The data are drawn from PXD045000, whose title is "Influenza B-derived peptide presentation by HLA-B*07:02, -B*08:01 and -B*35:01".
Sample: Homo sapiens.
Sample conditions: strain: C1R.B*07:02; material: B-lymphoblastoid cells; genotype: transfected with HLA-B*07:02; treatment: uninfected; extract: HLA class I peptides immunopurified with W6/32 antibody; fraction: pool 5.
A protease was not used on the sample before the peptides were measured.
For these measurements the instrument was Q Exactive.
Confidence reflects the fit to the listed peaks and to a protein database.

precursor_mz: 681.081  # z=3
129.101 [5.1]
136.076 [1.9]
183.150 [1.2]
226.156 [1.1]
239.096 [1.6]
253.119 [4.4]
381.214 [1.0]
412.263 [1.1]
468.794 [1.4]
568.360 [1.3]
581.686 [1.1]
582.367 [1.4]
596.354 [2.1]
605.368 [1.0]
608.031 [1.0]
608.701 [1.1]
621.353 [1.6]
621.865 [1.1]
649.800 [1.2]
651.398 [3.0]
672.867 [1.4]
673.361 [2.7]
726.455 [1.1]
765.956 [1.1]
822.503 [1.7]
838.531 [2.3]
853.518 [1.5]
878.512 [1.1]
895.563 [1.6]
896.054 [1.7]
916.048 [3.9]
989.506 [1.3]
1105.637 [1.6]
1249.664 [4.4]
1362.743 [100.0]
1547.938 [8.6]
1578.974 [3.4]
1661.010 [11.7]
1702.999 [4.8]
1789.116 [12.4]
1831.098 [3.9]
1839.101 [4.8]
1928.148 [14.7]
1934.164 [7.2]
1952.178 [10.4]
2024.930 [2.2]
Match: LPKNKNKINLKQQLKYA (99%)
Monoisotopic mass: 2040.2208 Da
Backbone bonds with an ion: 10 of 16
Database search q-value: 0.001
Protein: Tyrosine-protein kinase JAK1 (JAK1, P23458)
Order not shown by the fragments: N4-K7, N9-L10, K11-Q13
Assigned peaks: 136.08 = immonium Y, 183.15 = a2, 253.12 = y2, 381.21 = y3, 412.26 = b7++, 582.37 = b10++, 765.96 = b13-NH3++, 822.50 = b14-NH3++, 878.51 = y7, 916.05 = y15++, 1105.64 = y9, 1547.94 = b13, 1661.01 = b14, 1703.00 = y14, 1789.12 = b15, 1831.10 = y15, 1928.15 = y16, 1934.16 = b16-H2O, 1952.18 = b16